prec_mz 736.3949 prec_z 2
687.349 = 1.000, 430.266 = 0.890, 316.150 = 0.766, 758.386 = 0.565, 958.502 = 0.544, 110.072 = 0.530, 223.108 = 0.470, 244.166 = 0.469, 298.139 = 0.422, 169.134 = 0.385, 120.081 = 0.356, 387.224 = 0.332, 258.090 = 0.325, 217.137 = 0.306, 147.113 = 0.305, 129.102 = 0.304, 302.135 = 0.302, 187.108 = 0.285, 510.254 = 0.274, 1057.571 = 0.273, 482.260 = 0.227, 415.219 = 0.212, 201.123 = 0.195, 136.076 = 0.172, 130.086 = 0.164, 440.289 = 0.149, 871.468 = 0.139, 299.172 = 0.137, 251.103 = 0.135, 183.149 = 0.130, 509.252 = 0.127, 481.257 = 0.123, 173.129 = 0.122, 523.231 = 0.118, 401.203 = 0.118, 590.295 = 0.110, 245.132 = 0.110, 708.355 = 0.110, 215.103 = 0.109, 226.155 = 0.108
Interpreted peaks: y1-H2O (129.102), y1-NH3 (130.086), y1 (147.113), a2 (173.129), int VS (187.108), b2 (201.123), int DV (215.103), int PC[+57.0215] (258.090), b3-H2O (298.139), int SDV (302.135), b3 (316.150), a4 (387.224), int SDVV (401.203), b4 (415.219), y4 (430.266), y5 (590.295), y6 (687.349), y7 (758.386), y8 (871.468), y9 (958.502), y10 (1057.571)
Proposed peptides:
#1 LSDVVSIAPC[+57.0215]PSVK (almost certain)
Molecular formula: C64H110N16O21S | Mass error: +0.0 ppm | Matched intensity: 63% | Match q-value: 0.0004 | Stretches of unproven order: L1-S2, P11-V13

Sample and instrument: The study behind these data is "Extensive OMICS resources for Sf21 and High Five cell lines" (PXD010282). Species listed for the study: Spodoptera frugiperda and Trichoplusia ni. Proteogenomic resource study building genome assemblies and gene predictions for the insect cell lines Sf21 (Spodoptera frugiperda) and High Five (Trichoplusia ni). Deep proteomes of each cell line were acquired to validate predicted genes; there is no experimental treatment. Cleaved with trypsin. Where isotope peaks gave a fragment's charge, it was converted to its singly charged m/z.